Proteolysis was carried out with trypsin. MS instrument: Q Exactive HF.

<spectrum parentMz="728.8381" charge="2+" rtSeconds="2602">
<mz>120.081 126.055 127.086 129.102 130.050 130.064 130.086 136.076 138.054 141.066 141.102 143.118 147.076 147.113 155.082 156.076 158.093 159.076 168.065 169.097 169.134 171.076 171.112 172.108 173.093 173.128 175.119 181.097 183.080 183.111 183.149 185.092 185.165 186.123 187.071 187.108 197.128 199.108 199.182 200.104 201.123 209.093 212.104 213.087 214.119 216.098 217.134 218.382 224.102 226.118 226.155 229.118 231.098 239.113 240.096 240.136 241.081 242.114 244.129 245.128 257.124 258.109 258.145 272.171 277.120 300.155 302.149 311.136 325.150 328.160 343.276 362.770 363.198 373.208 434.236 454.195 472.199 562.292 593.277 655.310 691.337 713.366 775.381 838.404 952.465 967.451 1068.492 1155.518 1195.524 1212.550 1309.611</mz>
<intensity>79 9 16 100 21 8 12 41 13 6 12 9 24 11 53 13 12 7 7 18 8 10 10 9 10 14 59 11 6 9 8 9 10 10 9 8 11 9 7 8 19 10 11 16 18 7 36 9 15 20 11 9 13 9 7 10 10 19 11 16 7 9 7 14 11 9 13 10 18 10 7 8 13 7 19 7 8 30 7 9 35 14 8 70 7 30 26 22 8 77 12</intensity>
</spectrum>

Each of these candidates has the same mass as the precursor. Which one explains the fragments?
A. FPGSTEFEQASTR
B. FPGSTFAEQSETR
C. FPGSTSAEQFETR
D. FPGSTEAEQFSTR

A, peptide FPGSTEFEQASTR.

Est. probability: 99%
Ions assigned: 120.08 [imm. F] | 158.09 [y1-NH3] | 175.12 [y1] | 217.13 [a2] | 224.10 [int PGS-H2O] | 242.11 [int PGS] | 245.13 [b2] | 302.15 [b3] | 363.20 [y3] | 434.24 [y4] | 562.29 [y5] | 655.31 [y12²⁺] | 691.34 [y6] | 838.40 [y7] | 967.45 [y8] | 1068.49 [y9] | 1155.52 [y10] | 1195.52 [y11-NH3] | 1212.55 [y11] | 1309.61 [y12]